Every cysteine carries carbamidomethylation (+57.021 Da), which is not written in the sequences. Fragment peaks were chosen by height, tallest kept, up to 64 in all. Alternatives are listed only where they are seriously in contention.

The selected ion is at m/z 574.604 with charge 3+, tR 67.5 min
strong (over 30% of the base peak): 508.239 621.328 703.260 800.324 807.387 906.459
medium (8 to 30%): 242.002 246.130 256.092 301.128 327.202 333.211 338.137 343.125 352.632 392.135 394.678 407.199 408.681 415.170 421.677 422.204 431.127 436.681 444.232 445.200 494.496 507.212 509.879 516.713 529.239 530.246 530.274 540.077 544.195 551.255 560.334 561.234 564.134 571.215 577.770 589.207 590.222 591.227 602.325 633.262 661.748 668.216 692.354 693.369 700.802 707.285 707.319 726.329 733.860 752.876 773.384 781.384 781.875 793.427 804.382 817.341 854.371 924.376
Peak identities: 407.199 = y3 +EMK, 508.239 = y4 +T, 621.328 = y5 +I, 692.354 = y6 +A, 807.387 = y7 +D, 906.459 = y8 +V, 752.876 = y13++, 781.384 = y14++ +G, 703.260 = b6, 408.681 = b7++ +I, 571.215 = b5-H2O, 343.125 = b6-H2O++, 507.212 = b9-NH3++, 327.202 = int(NIV), 415.170 = int(YHN)
Shortlist: {"CGAYHNIVDAITEMK": "99%"}
Modifications: only the fixed ones | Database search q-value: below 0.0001 | From protein: (2Fe-2S)-binding domain protein (Fjoh_4202, A5FC66) | Position in protein: 220-234 | Taxon: Flavobacterium johnsoniae | Neutral mass: 1720.790 Da | Order not fixed by the main ion series: A3-N6, E13-K15

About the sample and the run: The sample was taken from Flavobacterium johnsoniae. Experimental condition: medium: CYE medium. Digestion protease: trypsin. Spectra from timsTOF Pro.